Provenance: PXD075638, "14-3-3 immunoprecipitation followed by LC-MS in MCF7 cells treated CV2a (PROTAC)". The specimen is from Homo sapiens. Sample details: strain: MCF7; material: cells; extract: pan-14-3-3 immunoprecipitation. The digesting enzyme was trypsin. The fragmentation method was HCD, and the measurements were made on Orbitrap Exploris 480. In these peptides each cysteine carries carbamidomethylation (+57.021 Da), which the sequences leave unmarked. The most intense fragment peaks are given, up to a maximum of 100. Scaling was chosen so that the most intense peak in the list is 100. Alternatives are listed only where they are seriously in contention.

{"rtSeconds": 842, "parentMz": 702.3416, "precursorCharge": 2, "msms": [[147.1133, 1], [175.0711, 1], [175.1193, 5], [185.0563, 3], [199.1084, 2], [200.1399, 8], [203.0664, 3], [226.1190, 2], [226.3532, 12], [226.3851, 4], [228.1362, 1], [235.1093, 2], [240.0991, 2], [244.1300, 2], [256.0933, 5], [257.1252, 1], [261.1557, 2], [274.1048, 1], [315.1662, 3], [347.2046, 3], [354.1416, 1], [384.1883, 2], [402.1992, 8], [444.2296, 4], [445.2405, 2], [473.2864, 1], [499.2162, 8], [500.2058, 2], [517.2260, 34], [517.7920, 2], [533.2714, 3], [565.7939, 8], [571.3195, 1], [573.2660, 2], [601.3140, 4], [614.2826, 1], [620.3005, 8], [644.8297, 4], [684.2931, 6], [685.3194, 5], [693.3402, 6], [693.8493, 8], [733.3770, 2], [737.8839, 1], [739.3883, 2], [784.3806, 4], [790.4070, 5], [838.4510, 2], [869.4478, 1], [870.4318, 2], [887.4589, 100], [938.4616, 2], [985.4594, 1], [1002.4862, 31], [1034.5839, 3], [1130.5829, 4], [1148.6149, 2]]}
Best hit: DSAKDPGISGEATR
Probability: 0.99
Not ruled out: nothing close
PTMs: none
Formula: C56H94N18O24
Precursor mass error: -0.1 ppm
Share of listed intensity explained: 78%
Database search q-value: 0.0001
Source protein: Serine/threonine-protein kinase MRCK gamma (CDC42BPG, Q6DT37)
Protein positions: 824-837
Neutral mass: 1402.669 Da
Order not shown by the fragments: G7-I8, G10-E11, A12-T13
Ions assigned:
175.1193  y1
347.2046  y3
533.2714  y5
620.3005  y6
790.4070  y8
887.4589  y9
444.2296  y9^2
1002.4862  y10
1130.5829  y11
565.7939  y11^2
601.3140  y12^2
644.8297  y13^2
203.0664  b2
274.1048  b3
402.1992  b4
517.2260  b5
614.2826  b6
784.3806  b8
869.4478  y9-H2O
870.4318  y9-NH3
985.4594  y10-NH3
185.0563  b2-H2O
256.0933  b3-H2O
384.1883  b4-H2O
499.2162  b5-H2O
175.0711  a2
693.3402  prec-H2O^2
200.1399  internal-AK
244.1300  internal-KD
315.1662  internal-AKD